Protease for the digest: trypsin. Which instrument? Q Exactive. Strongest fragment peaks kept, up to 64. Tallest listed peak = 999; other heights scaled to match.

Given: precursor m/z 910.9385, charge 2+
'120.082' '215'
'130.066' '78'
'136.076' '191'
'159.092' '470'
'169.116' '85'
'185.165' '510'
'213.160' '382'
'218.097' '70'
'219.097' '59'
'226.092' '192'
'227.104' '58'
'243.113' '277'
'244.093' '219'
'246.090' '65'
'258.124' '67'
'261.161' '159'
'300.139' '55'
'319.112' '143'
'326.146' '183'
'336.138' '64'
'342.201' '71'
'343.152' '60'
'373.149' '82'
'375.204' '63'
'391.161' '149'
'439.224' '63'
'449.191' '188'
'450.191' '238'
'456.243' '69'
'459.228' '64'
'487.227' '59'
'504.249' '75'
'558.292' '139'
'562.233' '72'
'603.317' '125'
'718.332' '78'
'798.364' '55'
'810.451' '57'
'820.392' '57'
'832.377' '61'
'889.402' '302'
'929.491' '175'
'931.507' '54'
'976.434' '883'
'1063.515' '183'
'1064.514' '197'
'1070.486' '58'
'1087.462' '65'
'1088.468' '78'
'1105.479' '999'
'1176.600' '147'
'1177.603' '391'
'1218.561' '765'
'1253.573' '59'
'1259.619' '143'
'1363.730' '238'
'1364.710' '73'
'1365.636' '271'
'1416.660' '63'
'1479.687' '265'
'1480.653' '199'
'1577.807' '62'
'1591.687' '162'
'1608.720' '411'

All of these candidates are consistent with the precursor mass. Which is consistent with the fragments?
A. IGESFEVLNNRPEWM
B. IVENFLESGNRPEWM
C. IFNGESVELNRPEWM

Answer: B

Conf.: 0.99
Fragment matches: 120.08 -> immonium F | 159.09 -> immonium W | 185.17 -> a2 | 213.16 -> b2 | 227.10 -> internal-PE | 244.09 -> internal-EN | 261.16 -> internal-FL | 336.14 -> y2 | 342.20 -> b3 | 373.15 -> internal-ENF-H2O | 375.20 -> internal-NFL | 391.16 -> internal-ENF | 439.22 -> b4-NH3 | 456.24 -> b4 | 504.25 -> internal-ENFL | 562.23 -> y4 | 603.32 -> b5 | 718.33 -> y5 | 832.38 -> y6 | 889.40 -> y7 | 976.43 -> y8 | 1087.46 -> y9-H2O | 1088.47 -> y9-NH3 | 1105.48 -> y9 | 1218.56 -> y10 | 1365.64 -> y11 | 1479.69 -> y12 | 1591.69 -> y13-NH3 | 1608.72 -> y13